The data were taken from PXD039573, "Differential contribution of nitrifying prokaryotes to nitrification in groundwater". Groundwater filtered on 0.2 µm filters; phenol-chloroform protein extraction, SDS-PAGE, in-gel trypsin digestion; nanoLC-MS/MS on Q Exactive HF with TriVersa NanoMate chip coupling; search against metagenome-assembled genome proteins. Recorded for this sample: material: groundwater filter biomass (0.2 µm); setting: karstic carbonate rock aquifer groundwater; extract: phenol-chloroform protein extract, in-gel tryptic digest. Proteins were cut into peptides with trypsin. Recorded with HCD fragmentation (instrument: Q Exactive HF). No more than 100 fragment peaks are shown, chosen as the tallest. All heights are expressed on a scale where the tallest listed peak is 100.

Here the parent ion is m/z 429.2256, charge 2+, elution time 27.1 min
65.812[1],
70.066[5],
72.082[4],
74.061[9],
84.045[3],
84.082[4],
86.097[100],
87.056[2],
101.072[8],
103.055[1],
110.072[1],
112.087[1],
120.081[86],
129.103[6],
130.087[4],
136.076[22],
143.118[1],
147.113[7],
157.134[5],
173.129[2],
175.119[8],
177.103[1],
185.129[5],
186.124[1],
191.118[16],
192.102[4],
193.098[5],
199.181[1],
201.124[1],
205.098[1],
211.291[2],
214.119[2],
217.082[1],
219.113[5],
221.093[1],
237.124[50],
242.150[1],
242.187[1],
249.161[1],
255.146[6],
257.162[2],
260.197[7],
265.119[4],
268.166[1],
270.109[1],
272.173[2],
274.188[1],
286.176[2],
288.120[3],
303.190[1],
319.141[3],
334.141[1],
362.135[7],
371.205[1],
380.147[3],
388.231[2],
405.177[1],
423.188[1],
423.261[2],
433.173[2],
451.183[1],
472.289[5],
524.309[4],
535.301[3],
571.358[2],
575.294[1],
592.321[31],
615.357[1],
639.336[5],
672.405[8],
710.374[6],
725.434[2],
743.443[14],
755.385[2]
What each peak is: 147.113 is y1+ +K, 260.197 is y2+ +L, 423.261 is y3+ +Y, 524.309 is y4+ +T, 639.336 is y5+ +D, 710.374 is y6+ +A, 219.113 is b2+ +FA, 334.141 is b3+ +D, 129.103 is y1-H2O+, 130.087 is y1-NH3+, 242.187 is y2-H2O+, 191.118 is a2+, 217.082 is int. DT, 237.124 is int. TY-CO, 265.119 is int. TY, 270.109 is int. ADT-H2O, 288.120 is int. ADT, 362.135 is int. DTY-H2O, 380.147 is int. DTY, 451.183 is int. ADTY, 74.061 is T immonium, 84.082 is K-NH3 immonium, 86.097 is L/I immonium, 120.081 is F immonium, 136.076 is Y immonium
Rank 1: FADTYLK [0.99]
Monoisotopic mass: 856.4331 Da
Mass error: +4.2 ppm
Backbone bonds with an ion: 6 of 6
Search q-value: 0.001